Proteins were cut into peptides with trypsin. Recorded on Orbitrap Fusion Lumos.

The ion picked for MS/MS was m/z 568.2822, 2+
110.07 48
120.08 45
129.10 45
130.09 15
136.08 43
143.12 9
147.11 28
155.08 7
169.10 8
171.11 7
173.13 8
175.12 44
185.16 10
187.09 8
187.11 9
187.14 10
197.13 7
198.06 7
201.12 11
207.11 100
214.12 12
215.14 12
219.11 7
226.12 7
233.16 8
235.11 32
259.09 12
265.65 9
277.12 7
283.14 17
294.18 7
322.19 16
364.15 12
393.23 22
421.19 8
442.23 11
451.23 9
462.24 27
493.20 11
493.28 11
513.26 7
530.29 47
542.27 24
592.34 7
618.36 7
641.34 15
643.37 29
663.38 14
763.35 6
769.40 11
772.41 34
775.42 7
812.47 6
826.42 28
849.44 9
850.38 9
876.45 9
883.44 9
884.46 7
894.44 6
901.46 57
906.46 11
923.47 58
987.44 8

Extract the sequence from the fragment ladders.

Precursor m/z 568.2822 at 2+ works out to 1134.550 Da neutral mass.

y ions read from the C-terminal end; the starting point is water plus a proton (19.018):
y1 175.12: +156.10 = R
y2 322.19: +147.07 = F
y3 393.23: +71.04 = A
y4 530.29: +137.06 = H
y5 643.37: +113.08 = L/I
y6 772.41: +129.04 = E
y7 901.46: +129.05 = E
Gap from the last y ion to MH+: 234.10 = a gap that fits A + Y, or F + S, or H + P (order open)

The b series goes from the N-terminus, and its starting value is a proton (1.007):
b2 235.11: +234.10 = a gap that fits A + Y, or F + S, or H + P (order open)
b3 364.15: +129.04 = E
b4 493.20: +129.05 = E

Putting the steps together: <gap 234.10>EELHAFR. This is not a full sequence. Leu and Ile weigh the same, so both are written L.

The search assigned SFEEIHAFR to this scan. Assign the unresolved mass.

- SF: calculated 234.100, observed 234.10
Its calculated mass is 1134.546 Da, and the precursor gives 1134.550.

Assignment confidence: 0.99
Ions assigned: immonium H = 110.07, immonium F = 120.08, y1 = 175.12, a2 = 207.11, int(AF) = 219.11, b2 = 235.11, int(EE) = 259.09, y4^2 = 265.65, int(FE) = 277.12, y2 = 322.19, b3 = 364.15, y3 = 393.23, y7-18^2 = 442.23, y7^2 = 451.23, b4 = 493.20, y4-17 = 513.26, y4 = 530.29, y5 = 643.37, y6 = 772.41, y7-18 = 883.44, y7 = 901.46